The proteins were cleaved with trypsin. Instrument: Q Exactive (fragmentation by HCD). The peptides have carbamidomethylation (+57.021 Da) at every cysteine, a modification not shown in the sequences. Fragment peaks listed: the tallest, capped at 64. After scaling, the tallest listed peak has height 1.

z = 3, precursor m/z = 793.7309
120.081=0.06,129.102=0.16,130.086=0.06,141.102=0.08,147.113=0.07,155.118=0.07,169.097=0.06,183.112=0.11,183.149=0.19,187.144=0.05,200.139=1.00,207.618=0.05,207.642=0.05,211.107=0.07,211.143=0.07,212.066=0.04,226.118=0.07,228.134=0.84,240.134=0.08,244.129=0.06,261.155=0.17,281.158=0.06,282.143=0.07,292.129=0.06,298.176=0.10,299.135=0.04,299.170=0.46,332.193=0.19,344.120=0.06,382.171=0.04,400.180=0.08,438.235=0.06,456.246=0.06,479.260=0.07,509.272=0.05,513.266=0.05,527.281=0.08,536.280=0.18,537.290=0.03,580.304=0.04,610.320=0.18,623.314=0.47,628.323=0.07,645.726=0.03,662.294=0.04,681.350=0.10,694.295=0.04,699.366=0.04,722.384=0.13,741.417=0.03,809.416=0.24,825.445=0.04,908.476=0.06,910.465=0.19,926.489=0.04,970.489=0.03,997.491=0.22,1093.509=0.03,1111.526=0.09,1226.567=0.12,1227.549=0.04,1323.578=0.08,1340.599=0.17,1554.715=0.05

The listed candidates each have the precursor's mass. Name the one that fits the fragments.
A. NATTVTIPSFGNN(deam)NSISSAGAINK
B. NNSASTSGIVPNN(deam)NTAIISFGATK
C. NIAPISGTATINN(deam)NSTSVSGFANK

C, sequence NIAPISGTATINN(deam)NSTSVSGFANK.

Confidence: 85%
Also possible: NIAPISGTATINNN(deam)STSVSGFANK: 10%; NIAPISGTATIN(deam)NNSTSVSGFANK: 5%
Fragment matches, taking the likeliest candidate:
y1	147.113
y2	261.155
y3	332.193
y4	479.260
y4^2	240.134
y5	536.280
y6	623.314
y7	722.384
y8	809.416
y9	910.465
y10	997.491
y11	1111.526
y12	1226.567
y13	1340.599
y15	1554.715
b2	228.134
b3	299.170
b9	825.445
b10	926.489
y1-H2O	129.102
y1-NH3	130.086
y2-NH3	244.129
y11-H2O	1093.509
y13-NH3	1323.578
y13-NH3^2	662.294
b2-NH3	211.107
b3-H2O	281.158
b3-NH3	282.143
b10-H2O	908.476
a2	200.139
AP-CO internal	141.102
AP internal	169.097
PI-CO internal	183.149
PI internal	211.143
SGF internal	292.129
PIS internal	298.176
NN(deam)N internal	344.120
PISGT internal	456.246
PISGTA internal	527.281
Imm-F	120.081